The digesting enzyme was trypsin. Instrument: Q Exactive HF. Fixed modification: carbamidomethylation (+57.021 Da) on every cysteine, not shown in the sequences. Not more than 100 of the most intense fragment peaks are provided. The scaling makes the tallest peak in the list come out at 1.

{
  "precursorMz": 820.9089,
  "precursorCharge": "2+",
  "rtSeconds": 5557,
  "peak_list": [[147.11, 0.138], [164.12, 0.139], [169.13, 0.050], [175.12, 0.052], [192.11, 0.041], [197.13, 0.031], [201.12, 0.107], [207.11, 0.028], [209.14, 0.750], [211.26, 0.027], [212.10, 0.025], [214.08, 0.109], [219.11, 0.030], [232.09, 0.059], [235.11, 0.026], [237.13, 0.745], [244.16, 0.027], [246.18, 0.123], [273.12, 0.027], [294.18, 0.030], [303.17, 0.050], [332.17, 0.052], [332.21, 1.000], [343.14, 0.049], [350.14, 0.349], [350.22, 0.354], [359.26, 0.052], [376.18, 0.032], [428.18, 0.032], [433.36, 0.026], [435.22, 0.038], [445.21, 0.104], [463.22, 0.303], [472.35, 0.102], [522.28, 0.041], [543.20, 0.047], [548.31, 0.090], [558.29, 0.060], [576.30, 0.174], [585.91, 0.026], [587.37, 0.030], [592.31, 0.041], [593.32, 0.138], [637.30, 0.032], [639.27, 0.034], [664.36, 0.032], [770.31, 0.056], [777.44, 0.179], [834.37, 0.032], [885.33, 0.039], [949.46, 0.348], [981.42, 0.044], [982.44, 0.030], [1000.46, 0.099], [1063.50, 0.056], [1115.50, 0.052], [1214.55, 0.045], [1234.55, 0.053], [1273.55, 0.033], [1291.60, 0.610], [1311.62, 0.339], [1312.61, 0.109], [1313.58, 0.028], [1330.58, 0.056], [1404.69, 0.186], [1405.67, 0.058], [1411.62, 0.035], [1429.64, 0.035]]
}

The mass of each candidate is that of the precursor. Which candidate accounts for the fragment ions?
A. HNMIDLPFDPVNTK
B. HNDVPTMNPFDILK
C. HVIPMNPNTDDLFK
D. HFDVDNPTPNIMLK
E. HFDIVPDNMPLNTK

HVIPMNPNTDDLFK, listed as C. b and y ion matches: 1 for A, 1 for B, 10 for C, 1 for D and 1 for E.

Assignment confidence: 0.99
Annotation: 147.11 -> y1; 209.14 -> a2; 212.10 -> internal-NP; 237.13 -> b2; 294.18 -> y2; 332.21 -> b3-H2O; 343.14 -> internal-PMN; 350.22 -> b3; 428.18 -> internal-PNTD; 522.28 -> y4; 543.20 -> internal-PNTDD; 637.30 -> y11-H2O++; 949.46 -> y8; 1063.50 -> y9; 1234.55 -> b11; 1291.60 -> y11; 1404.69 -> y12